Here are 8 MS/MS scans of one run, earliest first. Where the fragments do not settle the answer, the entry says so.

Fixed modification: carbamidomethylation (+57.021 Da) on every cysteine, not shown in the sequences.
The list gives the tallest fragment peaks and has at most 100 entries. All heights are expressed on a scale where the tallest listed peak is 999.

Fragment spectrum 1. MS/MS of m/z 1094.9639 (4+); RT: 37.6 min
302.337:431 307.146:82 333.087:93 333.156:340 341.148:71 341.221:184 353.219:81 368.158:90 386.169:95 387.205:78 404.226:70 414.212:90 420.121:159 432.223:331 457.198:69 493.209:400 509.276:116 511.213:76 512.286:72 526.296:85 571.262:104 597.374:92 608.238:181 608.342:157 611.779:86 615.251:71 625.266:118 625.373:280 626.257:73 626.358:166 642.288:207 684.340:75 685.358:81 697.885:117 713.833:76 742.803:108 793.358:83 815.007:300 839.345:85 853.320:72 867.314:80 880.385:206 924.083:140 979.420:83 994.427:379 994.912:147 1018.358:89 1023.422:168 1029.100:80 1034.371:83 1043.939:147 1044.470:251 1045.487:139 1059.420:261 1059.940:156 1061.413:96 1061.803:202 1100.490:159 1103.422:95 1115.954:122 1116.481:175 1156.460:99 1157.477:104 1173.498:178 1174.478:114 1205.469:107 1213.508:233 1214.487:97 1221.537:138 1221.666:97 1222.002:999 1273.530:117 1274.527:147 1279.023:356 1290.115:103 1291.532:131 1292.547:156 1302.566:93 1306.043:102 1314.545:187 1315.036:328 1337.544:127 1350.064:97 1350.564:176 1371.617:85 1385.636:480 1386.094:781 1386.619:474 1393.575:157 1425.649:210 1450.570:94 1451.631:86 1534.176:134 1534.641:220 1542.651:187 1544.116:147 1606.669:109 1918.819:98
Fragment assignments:
mz,ion
333.087,CGD internal
341.221,b3
386.169,PSNS internal
420.121,SCGD internal
432.223,GFNL internal
493.209,y4
512.286,b5
597.374,a6
608.238,y5
608.342,b6-NH3
625.373,b6
793.358,y7
815.007,y21³⁺
880.385,y8
979.420,y17²⁺
994.427,y9
1044.470,b10
1059.420,y18²⁺
1115.954,y19²⁺
1173.498,y20²⁺
1213.508,y21-NH3²⁺
1221.537,y11
1222.002,y21²⁺
1273.530,b12-H2O
1274.527,b12-NH3
1279.023,y22²⁺
1291.532,b12
1306.043,y23-NH3²⁺
1314.545,y23²⁺
1315.036,y23²⁺ 13C
1350.064,y24²⁺
1350.564,y24²⁺ 13C
1393.575,y25²⁺
1425.649,y13
1542.651,y28²⁺
Best match: VQLNGISCGDSCPSNSAANPDICECNEGFNLNSGKDGCEK at M+2
Match probability: 95%
Molecular formula: C172H272N54O70S5; Theoretical neutral mass: 4373.7988 Da; Intensity explained: 46%

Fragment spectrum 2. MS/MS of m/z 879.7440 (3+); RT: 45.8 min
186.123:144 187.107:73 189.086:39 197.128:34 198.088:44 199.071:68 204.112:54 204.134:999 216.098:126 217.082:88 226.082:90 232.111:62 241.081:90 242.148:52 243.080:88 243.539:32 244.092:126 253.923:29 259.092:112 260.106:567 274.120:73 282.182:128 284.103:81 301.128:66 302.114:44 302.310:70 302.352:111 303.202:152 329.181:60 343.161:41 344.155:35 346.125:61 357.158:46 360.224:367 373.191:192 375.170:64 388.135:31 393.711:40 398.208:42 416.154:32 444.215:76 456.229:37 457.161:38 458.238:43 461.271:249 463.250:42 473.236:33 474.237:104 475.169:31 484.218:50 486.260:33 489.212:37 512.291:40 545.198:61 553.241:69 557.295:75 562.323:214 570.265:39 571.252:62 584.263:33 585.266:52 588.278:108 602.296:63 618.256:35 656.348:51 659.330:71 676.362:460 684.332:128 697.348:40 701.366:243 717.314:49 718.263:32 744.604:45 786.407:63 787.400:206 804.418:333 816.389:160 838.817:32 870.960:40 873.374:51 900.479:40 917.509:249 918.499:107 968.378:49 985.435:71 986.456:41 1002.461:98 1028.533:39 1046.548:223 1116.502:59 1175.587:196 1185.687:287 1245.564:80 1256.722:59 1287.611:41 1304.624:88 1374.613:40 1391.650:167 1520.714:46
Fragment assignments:
mz,ion
186.123,y2-H2O
187.107,y2-NH3
189.086,ES-CO internal
198.088,TN-H2O internal
199.071,ES-H2O internal
204.134,y2
216.098,TN internal
217.082,ES internal
226.082,NE-H2O internal
232.111,a2
241.081,EE-H2O internal
242.148,LQ internal
244.092,NE internal
259.092,EE internal
260.106,b2
274.120,CI internal
301.128,WN internal
302.114,DW internal
303.202,y3
329.181,ITN internal
343.161,NLD internal
344.155,QNT internal
346.125,ESE internal
357.158,CIT-H2O internal
360.224,y4
373.191,b3
375.170,CIT internal
388.135,EEE internal
393.711,y8-H2O²⁺
416.154,DWN internal
456.229,b4-H2O
461.271,y5
474.237,b4
475.169,ESEE internal
489.212,CITN internal
545.198,DWNE internal
562.323,y6
570.265,b5-H2O
571.252,b5-NH3
588.278,b5
659.330,y7-NH3
676.362,y7
684.332,b6-NH3
701.366,b6
786.407,y8-H2O
787.400,y8-NH3
804.418,y8
816.389,b7
900.479,y9-NH3
917.509,y9
985.435,b8-NH3
1002.461,b8
1028.533,y10-H2O
1046.548,y10
1116.502,b9
1175.587,y11
1245.564,b10
1287.611,y12-NH3
1304.624,y12
1391.650,y13
1520.714,y14
Best match: VCITNLDWNESEEELQNTTGVGK at M+1
Match probability: 99%
Molecular formula: C110H174N30O43S; Theoretical neutral mass: 2635.2072 Da; Intensity explained: 78%

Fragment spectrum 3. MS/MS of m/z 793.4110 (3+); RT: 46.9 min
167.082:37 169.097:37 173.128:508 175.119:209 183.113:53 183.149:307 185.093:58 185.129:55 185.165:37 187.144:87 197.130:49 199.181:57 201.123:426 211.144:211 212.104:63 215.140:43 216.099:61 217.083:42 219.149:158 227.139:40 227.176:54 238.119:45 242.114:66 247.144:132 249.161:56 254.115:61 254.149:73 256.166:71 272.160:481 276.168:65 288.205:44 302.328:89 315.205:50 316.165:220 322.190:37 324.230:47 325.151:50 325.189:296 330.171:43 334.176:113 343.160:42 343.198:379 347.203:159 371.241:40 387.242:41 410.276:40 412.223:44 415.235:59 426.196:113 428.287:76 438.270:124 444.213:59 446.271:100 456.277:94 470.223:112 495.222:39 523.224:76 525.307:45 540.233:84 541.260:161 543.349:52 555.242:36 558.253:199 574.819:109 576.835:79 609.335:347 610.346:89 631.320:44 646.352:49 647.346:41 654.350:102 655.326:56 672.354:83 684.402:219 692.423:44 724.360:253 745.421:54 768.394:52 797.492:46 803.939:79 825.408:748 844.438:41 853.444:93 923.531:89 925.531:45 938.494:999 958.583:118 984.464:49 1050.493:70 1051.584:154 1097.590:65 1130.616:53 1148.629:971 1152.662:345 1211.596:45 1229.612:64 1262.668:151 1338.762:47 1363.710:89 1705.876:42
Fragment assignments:
mz,ion
167.082,PS-H2O internal
173.128,a2
175.119,y1
183.113,b2-H2O
183.149,PI-CO internal
185.093,PS internal
185.129,IA internal
187.144,LT-CO internal
197.130,LT-H2O internal
199.181,IL-CO internal
201.123,b2
211.144,PI internal
212.104,NP internal
215.140,LT internal
216.099,TN internal
217.083,SE internal
227.176,IL internal
254.149,b3-H2O
256.166,IAA internal
272.160,b3
276.168,y2
315.205,a4
324.230,PIL internal
325.189,b4-H2O
330.171,y3-NH3
334.176,YVA internal
343.160,PSSA internal
343.198,b4
347.203,y3
428.287,a5
438.270,b5-H2O
446.271,y4
456.277,b5
525.307,b6-H2O
558.253,PSSATN internal
574.819,y10²⁺
609.335,y5
654.350,b7-H2O
672.354,b7
724.360,y6
825.408,y7
844.438,y16-H2O²⁺
853.444,y16²⁺
938.494,y8
1051.584,y9
1130.616,y10-H2O
1148.629,y10
1211.596,b13-H2O
1229.612,b13
1262.668,y11
1363.710,y12
1705.876,y16
Best match: SIAALSEPSSATNPILTDYVATR at M+1
Match probability: 99%
Molecular formula: C103H169N27O37; Theoretical neutral mass: 2376.2173 Da; Intensity explained: 71%; Protein match: Mitogen-activated protein kinase (QR46_3126, A0A132NS91)

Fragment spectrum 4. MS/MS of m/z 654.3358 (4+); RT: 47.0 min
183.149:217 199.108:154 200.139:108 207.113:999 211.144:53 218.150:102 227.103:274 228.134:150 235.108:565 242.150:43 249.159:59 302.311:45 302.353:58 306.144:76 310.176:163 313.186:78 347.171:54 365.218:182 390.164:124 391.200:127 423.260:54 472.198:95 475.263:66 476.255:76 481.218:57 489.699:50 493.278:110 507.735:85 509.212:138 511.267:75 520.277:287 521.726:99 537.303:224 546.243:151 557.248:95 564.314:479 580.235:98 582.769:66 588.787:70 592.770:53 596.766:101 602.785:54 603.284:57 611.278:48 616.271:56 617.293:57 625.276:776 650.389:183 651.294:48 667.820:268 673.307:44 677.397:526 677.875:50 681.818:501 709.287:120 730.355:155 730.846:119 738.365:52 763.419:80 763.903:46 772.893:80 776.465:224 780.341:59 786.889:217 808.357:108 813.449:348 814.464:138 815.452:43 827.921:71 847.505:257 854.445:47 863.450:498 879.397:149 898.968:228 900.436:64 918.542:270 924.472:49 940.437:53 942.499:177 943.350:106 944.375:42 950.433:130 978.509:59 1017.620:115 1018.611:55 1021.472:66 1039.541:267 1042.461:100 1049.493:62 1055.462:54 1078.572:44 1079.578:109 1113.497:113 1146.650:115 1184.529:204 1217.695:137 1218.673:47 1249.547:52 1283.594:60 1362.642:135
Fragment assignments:
mz,ion
310.176,y2
390.164,PEY internal
391.200,YIN internal
423.260,y3
511.267,y8-H2O²⁺
520.277,y8²⁺
537.303,y4
596.766,b11²⁺
616.271,b12-H2O²⁺
617.293,PEYIN internal
625.276,b12²⁺
650.389,y5
681.818,b13²⁺
786.889,b15²⁺
813.449,y6
827.921,y14-NH3²⁺
924.472,y7-H2O
940.437,b9
942.499,y7
1039.541,y8
1055.462,b10
1249.547,b12
1362.642,b13
Best match: SALSEHLSDDHGIPLPEYINLYK at M+3
Match probability: 99%
Molecular formula: C118H179N29O38; Theoretical neutral mass: 2610.2966 Da; Intensity explained: 29%

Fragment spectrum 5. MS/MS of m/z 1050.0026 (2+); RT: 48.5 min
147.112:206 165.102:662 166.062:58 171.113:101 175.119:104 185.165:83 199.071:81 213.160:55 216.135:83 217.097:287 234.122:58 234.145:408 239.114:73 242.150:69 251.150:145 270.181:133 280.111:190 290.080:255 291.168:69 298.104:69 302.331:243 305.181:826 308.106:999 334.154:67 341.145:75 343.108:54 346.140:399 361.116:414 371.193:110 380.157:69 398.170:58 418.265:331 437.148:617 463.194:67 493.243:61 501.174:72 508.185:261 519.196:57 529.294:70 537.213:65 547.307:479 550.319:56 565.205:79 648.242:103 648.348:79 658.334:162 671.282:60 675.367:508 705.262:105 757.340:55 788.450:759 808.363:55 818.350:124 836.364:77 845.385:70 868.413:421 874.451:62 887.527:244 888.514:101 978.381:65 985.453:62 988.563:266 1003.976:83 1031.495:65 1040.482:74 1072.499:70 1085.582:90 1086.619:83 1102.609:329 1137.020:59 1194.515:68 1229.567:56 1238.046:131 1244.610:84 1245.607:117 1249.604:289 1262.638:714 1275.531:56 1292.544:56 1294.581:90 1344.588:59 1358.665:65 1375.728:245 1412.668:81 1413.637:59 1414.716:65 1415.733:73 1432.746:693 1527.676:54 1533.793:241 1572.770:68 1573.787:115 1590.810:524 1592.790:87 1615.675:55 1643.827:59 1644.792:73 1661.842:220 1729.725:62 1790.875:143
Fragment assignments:
mz,ion
147.112,y1
171.113,GL internal
185.165,VL-CO internal
213.160,VL internal
216.135,y2-H2O
234.145,y2
242.150,LQ internal
280.111,a2
290.080,CE internal
305.181,y3
308.106,b2
343.108,CEA-H2O internal
361.116,CEA internal
371.193,LQE internal
418.265,y4
437.148,b3
508.185,b4
529.294,y5-H2O
537.213,a5
547.307,y5
565.205,b5
648.242,b6-H2O
658.334,y6-NH3
675.367,y6
705.262,b7-H2O
788.450,y7
808.363,a8
818.350,b8-H2O
836.364,b8
887.527,y8
978.381,b9-H2O
988.563,y9
1040.482,prec-H2O²⁺
1085.582,y10-NH3
1102.609,y10
1245.607,y11-NH3
1262.638,y11
1292.544,b12-H2O
1375.728,y12
1432.746,y13
1533.793,y14
1573.787,y15-NH3
1590.810,y15
1643.827,y16-H2O
1661.842,y16
1790.875,y17
Best match: FCEAGTGLCNTVLQEIASK at M+1
Match probability: 99%
Molecular formula: C88H144N24O31S2; Theoretical neutral mass: 2096.9871 Da; Intensity explained: 67%

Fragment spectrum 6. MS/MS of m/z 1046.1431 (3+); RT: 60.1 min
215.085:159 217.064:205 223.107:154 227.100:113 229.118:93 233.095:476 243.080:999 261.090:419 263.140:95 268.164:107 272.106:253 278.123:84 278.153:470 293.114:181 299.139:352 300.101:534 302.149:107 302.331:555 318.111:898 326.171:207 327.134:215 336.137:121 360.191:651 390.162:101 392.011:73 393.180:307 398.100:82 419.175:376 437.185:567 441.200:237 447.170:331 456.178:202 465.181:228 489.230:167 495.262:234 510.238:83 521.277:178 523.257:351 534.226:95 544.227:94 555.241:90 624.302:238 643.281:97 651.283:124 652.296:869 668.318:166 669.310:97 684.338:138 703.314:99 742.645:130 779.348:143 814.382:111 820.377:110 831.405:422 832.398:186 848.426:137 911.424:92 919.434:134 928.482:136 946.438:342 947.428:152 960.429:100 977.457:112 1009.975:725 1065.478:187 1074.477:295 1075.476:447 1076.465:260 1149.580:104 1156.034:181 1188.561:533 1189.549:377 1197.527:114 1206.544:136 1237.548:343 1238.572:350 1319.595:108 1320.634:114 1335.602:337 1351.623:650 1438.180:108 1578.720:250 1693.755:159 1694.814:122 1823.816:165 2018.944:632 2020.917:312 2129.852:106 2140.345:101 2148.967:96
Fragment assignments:
mz,ion
229.118,VE internal
233.095,a2
243.080,b2-H2O
261.090,b2
263.140,VY internal
278.153,y2
293.114,YE internal
299.139,YY-CO internal
300.101,b3-H2O
302.149,GFP internal
318.111,b3
326.171,EPV internal
327.134,YY internal
336.137,MGF internal
360.191,PVY internal
393.180,y3
437.185,a4
441.200,PVED internal
447.170,b4-H2O
456.178,YYE internal
465.181,b4
521.277,y4
523.257,PVYY internal
544.227,b5-H2O
555.241,VYYE internal
652.296,PVYYE internal
684.338,y5
814.382,y6-NH3
831.405,y6
946.438,y7
1009.975,y16²⁺
1065.478,y17-H2O²⁺
1075.476,y8
1156.034,y18²⁺
1188.561,y9
1237.548,y19²⁺
1351.623,y10
2018.944,y16
Best match: EMGFPVYYEPVEDNIYLEDFYKDMK at M+2
Match probability: 99%
Molecular formula: C146H204N28O45S2; Theoretical neutral mass: 3133.3977 Da; Intensity explained: 62%; Protein match: Deoxynucleoside kinase (QR46_1575, A0A132NWE8)

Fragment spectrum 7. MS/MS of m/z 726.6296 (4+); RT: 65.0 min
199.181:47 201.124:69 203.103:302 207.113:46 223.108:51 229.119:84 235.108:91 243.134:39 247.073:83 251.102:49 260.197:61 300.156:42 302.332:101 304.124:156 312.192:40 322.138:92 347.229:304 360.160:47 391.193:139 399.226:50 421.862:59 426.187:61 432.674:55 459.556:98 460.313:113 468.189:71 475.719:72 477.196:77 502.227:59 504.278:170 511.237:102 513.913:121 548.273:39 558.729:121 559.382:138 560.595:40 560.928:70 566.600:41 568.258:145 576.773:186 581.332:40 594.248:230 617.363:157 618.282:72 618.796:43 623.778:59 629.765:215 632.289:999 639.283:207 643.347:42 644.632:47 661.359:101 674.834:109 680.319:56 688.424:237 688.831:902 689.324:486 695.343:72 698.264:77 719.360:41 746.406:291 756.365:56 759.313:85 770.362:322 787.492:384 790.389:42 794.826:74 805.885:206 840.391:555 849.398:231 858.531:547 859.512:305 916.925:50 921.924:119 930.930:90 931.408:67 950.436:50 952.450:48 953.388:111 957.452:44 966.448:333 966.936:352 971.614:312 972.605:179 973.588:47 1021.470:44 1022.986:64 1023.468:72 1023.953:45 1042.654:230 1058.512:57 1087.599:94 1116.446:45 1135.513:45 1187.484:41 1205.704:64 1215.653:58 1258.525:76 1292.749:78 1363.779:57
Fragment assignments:
mz,ion
201.124,LS internal
207.113,YA-CO internal
223.108,SY-CO internal
229.119,VE internal
235.108,YA internal
251.102,SY internal
260.197,y2
300.156,AVE internal
322.138,YAS internal
347.229,y3
360.160,b6-NH3²⁺
399.226,AVEV internal
421.862,b11³⁺
426.187,b7²⁺
459.556,b12³⁺
460.313,y4
475.719,b8²⁺
502.227,b4
511.237,b9²⁺
513.913,b13³⁺
559.382,y5
566.600,b15³⁺
568.258,b10²⁺
623.778,b11-NH3²⁺
632.289,b11²⁺
639.283,b5
644.632,b17³⁺
680.319,b12-NH3²⁺
688.424,y6
688.831,b12²⁺
770.362,b13²⁺
787.492,y7
805.885,b14²⁺
840.391,b15-H2O²⁺
849.398,b15²⁺
858.531,y8
921.924,b16-H2O²⁺
930.930,b16²⁺
950.436,b8
957.452,b17-H2O²⁺
966.448,b17²⁺
971.614,y9
1021.470,b9
1022.986,b18²⁺
1042.654,y10
1058.512,b19²⁺
1135.513,b10
1205.704,y11
1292.749,y12
1363.779,y13
Best match: TREDHPDVANQLYASYAIAVEVLSLK at M+1
Match probability: 99%
Molecular formula: C129H204N34O42; Theoretical neutral mass: 2901.4872 Da; Intensity explained: 60%; Protein match: Vacuolar ATP synthase subunit B (QR46_0566, A0A132NZ60)

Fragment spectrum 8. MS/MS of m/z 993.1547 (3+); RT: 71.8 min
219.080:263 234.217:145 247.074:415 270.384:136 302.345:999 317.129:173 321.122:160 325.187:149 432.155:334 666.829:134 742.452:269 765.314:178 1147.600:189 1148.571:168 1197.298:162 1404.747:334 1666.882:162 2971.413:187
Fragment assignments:
mz,ion
219.080,a2
247.074,b2
317.129,MGQ internal
432.155,b4
1147.600,y11
1404.747,y14
1666.882,y16
Best match: DMGQIAMAYDNVYVGSISLGYSHTAAIK at M+2
Match probability: 60%
Could also be: none of these [40%]

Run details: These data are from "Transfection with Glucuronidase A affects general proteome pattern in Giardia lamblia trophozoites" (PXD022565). This one is from Giardia duodenalis assemblage B. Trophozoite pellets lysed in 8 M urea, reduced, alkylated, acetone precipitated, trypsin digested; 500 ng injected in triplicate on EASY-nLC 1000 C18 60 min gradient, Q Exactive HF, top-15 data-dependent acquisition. Sample conditions: strain: WBC6; material: trophozoites; genotype: wild type (untransfected); medium: modified TYI-S-33. Peptides were produced with trypsin as the protease. Spectra from Q Exactive HF, fragmentation method HCD.